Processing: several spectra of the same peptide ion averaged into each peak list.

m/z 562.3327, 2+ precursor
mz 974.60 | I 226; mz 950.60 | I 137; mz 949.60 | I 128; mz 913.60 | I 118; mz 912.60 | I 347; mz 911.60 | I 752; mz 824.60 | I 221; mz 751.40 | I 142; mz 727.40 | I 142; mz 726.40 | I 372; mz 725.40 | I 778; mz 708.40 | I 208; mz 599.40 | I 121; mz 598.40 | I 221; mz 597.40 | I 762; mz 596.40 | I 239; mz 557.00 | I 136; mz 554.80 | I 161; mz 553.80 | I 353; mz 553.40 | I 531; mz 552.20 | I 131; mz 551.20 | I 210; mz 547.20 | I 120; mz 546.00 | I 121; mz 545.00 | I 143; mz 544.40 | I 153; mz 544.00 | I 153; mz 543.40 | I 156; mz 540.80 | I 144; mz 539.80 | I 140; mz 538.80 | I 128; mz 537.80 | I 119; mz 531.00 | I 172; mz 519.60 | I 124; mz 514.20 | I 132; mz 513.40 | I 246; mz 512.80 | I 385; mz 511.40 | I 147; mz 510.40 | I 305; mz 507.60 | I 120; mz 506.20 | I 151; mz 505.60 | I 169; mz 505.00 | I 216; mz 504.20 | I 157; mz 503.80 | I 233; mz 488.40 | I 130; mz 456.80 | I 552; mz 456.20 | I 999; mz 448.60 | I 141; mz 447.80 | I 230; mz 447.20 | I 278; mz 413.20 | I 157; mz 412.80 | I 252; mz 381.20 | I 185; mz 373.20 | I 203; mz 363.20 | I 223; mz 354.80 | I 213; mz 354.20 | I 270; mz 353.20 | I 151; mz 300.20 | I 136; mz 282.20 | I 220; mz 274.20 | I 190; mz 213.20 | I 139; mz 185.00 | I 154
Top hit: VLSVQSHVVR (secure, 99%)
Calculated monoisotopic mass: 1122.6509 Da
Backbone bonds with an ion: 9 of 9
Order not fixed by the main ion series: none
Peaks accounted for:
ion	m/z
b2	213.20
y2	274.20
b3-H2O	282.20
b3	300.20
y3	373.20
y7++	412.80
y8++	456.20
y4	510.40
y9++	512.80
precursor-H2O++	553.40
b6-H2O	596.40
y5	597.40
y5 isotope	598.40
y6-NH3	708.40
y6	725.40
y6 isotope	726.40
b7	751.40
y7	824.60
y8	911.60
y8 isotope	912.60
b9	949.60

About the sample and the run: In terms of species, the sample is from Danio rerio. Fragmentation: CID. Fragments were measured at unit resolution, so match them within 0.5 m/z.